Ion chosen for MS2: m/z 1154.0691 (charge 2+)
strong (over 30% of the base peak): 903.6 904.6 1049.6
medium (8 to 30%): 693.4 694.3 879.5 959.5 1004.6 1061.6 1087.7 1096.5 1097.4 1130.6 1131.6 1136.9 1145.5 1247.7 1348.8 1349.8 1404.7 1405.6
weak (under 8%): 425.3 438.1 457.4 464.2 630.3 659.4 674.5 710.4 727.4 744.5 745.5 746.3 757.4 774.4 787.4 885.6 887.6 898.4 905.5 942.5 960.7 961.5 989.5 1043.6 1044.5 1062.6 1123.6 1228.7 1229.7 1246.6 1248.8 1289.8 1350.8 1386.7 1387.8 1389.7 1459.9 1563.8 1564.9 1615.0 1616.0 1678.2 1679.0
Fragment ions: 693.4 [y6] | 1004.6 [y9] | 1061.6 [y10] | 1247.7 [y12] | 1348.8 [y13] | 1563.8 [y15] | 1096.5 [y21²⁺] | 630.3 [b6] | 744.5 [b7] | 959.5 [b9] | 1246.6 [b12] | 1404.7 [b14] | 1615.0 [b16] | 885.6 [y8-H2O] | 1130.6 [y11-H2O] | 1087.7 [y21-H2O²⁺] | 727.4 [b7-NH3] | 942.5 [b9-NH3] | 1043.6 [b10-NH3] | 1228.7 [b12-H2O] | 1386.7 [b14-H2O] | 903.6 [y8 or y17²⁺] | 1131.6 [y11-NH3 or a11] | 694.3 [y6 isotope] | 1062.6 [y10 isotope] | 1248.8 [y12 isotope] | 1349.8 [y13 isotope] | 1405.6 [b14 isotope] | 1564.9 [y15 isotope] | 1616.0 [b16 isotope]
Sequences that fit:
  N[Deamidated]GTLDKNSQTVSGTPITQTESK, probable, 90%
Molecular formula: C94H159N27O40
Error: -0.1 ppm
Intensity explained: 57%
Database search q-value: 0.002
From protein: Transcription regulatory protein SNF2 (SNF2, P22082)
Residues: 370-391
Taxon: Saccharomyces cerevisiae
Measured neutral mass: 2306.124 Da

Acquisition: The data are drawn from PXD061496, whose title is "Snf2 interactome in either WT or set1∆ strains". The sample was taken from Saccharomyces cerevisiae. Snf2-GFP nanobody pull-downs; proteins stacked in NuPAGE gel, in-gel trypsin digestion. Sample details: material: Snf2-GFP affinity purification; extract: GFP nanobody pull-down, in-gel trypsin digest. The peptides come from proteins digested with trypsin. Recorded on Orbitrap Fusion. Fragments were measured at unit resolution, so match them within 0.5 m/z.